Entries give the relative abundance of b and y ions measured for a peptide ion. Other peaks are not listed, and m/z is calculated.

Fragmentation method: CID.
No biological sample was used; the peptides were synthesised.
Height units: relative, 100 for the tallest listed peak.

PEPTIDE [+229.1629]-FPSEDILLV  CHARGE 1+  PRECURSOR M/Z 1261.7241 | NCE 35
377.239:5 (b1), 561.323:2 (b3), 690.366:8 (b4), 805.393:78 (b5), 885.493:9 (y8), 918.477:44 (b6)
1031.561:91 (b7), 1144.645:100 (b8)

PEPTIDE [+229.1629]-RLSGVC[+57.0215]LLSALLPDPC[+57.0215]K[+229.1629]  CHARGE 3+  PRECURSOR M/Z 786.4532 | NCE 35
317.183:10 (y3 2+), 376.276:3 (y1), 423.223:9 (y5 2+), 479.765:5 (y6 2+), 536.306:3 (y2), 564.842:3 (b8 2+)
608.358:3 (b9 2+), 633.359:45 (y3), 643.876:14 (b10 2+), 700.418:52 (b11 2+), 748.386:3 (y4), 756.960:100 (b12 2+)
805.487:2 (b13 2+), 845.439:76 (y5), 863.000:42 (b14 2+), 958.523:8 (y6), 1071.607:2 (y7), 1229.676:1 (y9)
1286.745:1 (b10), 1399.829:3 (b11), 1512.913:8 (b12)

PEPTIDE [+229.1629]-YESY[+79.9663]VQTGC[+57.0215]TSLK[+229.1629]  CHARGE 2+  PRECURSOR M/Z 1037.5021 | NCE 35
376.276:80 (y1), 393.234:37 (b1), 447.749:2 (y6 2+), 489.360:27 (y2), 522.276:80 (b2), 576.392:42 (y3)
609.308:17 (b3), 677.440:35 (y4), 733.352:3 (y10 2+), 776.868:7 (y11 2+), 837.470:25 (y5), 841.389:5 (y12 2+)
852.338:25 (b4), 894.492:96 (y6), 951.406:84 (b5), 995.539:100 (y7), 1079.465:58 (b6), 1123.598:56 (y8)
1180.512:10 (b7), 1222.666:50 (y9), 1237.534:15 (b8), 1397.565:13 (b9), 1465.696:10 (y10), 1498.612:5 (b10)
1552.728:39 (y11), 1585.644:5 (b11), 1681.771:41 (y12), 1698.728:8 (b12)

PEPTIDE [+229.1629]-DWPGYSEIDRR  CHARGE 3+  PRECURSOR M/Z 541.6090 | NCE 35
166.114:80 (y2 2+), 175.119:21 (y1), 223.627:3 (y3 2+), 280.169:18 (y4 2+), 331.220:13 (y2), 344.690:5 (y5 2+)
345.197:36 (b1), 388.206:13 (y6 2+), 446.247:6 (y3), 469.738:7 (y7 2+), 498.249:20 (y8 2+), 531.276:35 (b2)
546.775:2 (y9 2+), 559.331:8 (y4), 628.329:6 (b3), 639.815:100 (y10 2+), 685.351:48 (b4), 688.374:14 (y5)
724.854:36 (b10 2+), 775.406:4 (y6), 848.414:16 (b5), 935.446:3 (b6), 1064.489:7 (b7), 1177.573:2 (b8)
1292.600:64 (b9)

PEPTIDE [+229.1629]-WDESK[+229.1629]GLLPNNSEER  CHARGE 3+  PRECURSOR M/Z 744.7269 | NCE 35
304.162:20 (y2), 416.250:7 (b1), 423.191:2 (y7 2+), 433.204:2 (y3), 479.733:2 (y8 2+), 520.236:3 (y4)
531.276:49 (b2), 552.808:15 (b5 2+), 581.319:25 (b6 2+), 634.279:4 (y5), 637.861:87 (b7 2+), 660.319:17 (b3)
694.403:100 (b8 2+), 747.351:1 (b4), 748.322:2 (y6), 786.931:40 (y12 2+), 799.951:12 (b10 2+), 845.375:76 (y7)
851.452:81 (y13 2+), 856.972:18 (b11 2+), 900.488:15 (b12 2+), 908.966:26 (y14 2+), 958.459:20 (y8), 965.010:64 (b13 2+)
1029.531:45 (b14 2+), 1071.543:4 (y9), 1104.609:1 (b5), 1128.564:12 (y10), 1161.630:1 (b6), 1274.714:6 (b7)
1387.799:14 (b8)

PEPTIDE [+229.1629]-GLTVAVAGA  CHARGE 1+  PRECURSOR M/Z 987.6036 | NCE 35
287.192:1 (b1), 400.276:7 (b2), 501.323:18 (b3), 600.392:35 (b4), 671.429:83 (b5), 770.497:100 (b6)
841.534:87 (b7), 898.556:30 (b8)

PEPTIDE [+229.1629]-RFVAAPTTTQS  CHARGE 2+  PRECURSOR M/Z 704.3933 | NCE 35
335.156:3 (y3), 386.271:8 (b1), 387.745:5 (b5 2+), 436.204:10 (y4), 486.795:13 (b7 2+), 533.340:5 (b2)
537.251:28 (y5), 587.843:41 (b9 2+), 632.408:25 (b3), 634.304:48 (y6), 651.872:16 (b10 2+), 774.482:100 (b5)
776.378:11 (y8), 871.535:1 (b6), 972.583:16 (b7), 1073.630:15 (b8), 1174.678:3 (b9)

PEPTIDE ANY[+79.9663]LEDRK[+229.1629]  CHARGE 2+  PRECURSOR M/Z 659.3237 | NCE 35
376.276:29 (y1), 388.727:7 (y4 2+), 429.117:36 (b3), 445.269:11 (y5 2+), 471.689:4 (b7 2+), 532.377:100 (y2)
542.201:15 (b4), 566.784:13 (y6 2+), 623.805:15 (y7 2+), 647.404:14 (y3), 671.244:6 (b5), 776.446:5 (y4)
786.271:31 (b6), 889.530:3 (y5), 942.372:17 (b7)

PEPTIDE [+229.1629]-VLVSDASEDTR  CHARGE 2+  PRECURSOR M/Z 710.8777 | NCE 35
276.167:67 (y2), 329.239:15 (b1), 391.194:3 (y3), 442.323:16 (b2), 541.391:15 (b3), 607.268:1 (y5)
628.423:5 (b4), 678.305:52 (y6), 743.450:52 (b5), 793.332:3 (y7), 814.487:8 (b6), 880.364:14 (y8)
901.519:4 (b7), 979.433:12 (y9), 1030.562:7 (b8), 1092.517:21 (y10), 1145.589:100 (b9), 1246.636:2 (b10)

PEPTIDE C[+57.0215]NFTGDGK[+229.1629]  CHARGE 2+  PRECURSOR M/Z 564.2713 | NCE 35
275.081:30 (b2), 376.276:12 (y1), 422.149:51 (b3), 427.234:10 (y6 2+), 433.297:65 (y2), 484.256:3 (y7 2+)
523.197:37 (b4), 548.324:33 (y3), 580.218:5 (b5), 605.346:100 (y4), 695.245:26 (b6), 706.393:96 (y5)
752.267:2 (b7), 853.462:40 (y6)